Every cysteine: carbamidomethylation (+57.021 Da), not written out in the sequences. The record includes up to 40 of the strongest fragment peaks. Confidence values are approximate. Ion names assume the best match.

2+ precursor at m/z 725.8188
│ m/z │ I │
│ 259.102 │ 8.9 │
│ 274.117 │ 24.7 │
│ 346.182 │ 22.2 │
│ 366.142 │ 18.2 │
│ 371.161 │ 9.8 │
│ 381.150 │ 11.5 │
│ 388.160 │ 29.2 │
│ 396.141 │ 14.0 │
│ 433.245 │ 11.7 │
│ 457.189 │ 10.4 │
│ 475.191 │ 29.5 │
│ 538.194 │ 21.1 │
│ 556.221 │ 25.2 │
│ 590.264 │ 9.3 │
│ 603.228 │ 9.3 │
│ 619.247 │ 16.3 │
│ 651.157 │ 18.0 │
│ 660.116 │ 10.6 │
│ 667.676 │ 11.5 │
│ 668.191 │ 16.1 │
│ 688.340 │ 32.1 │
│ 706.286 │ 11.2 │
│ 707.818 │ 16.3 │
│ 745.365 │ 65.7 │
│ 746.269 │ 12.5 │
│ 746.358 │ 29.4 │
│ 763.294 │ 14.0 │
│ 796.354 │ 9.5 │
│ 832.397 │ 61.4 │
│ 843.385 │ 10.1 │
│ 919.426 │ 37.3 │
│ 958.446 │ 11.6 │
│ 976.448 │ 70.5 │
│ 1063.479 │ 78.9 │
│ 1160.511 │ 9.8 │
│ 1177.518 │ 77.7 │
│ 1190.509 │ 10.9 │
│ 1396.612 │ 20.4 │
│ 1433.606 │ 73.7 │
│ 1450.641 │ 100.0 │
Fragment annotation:
346.182,y3
688.340,y7
745.365,y8
832.397,y9
919.426,y10
976.448,y11
1063.479,y12
1177.518,y13
274.117,b2
388.160,b3
475.191,b4
619.247,b6
706.286,b7
763.294,b8
958.446,y11-H2O
1160.511,y13-NH3
457.189,b4-H2O
746.269,b8-NH3
1450.641,parent
259.102,int(NSG)
Peptide matches:
1. SWNSGSSGPGSTGNR | 99%
Modified residues: none; Theoretical neutral mass: 1449.6233 Da; Error: -0.2 ppm; Explained intensity: 67%; Protein match: Fibrinogen alpha chain (FGA, P02671); Protein positions: 294-308; Taxon: Homo sapiens

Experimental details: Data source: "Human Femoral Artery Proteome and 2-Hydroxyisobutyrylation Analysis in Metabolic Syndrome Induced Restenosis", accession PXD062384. The sample under study is from Homo sapiens. Proteins were cut into peptides with trypsin. Source instrument: timsTOF Pro. Fragment peaks have been charge-reduced to 1+ wherever their charge could be determined.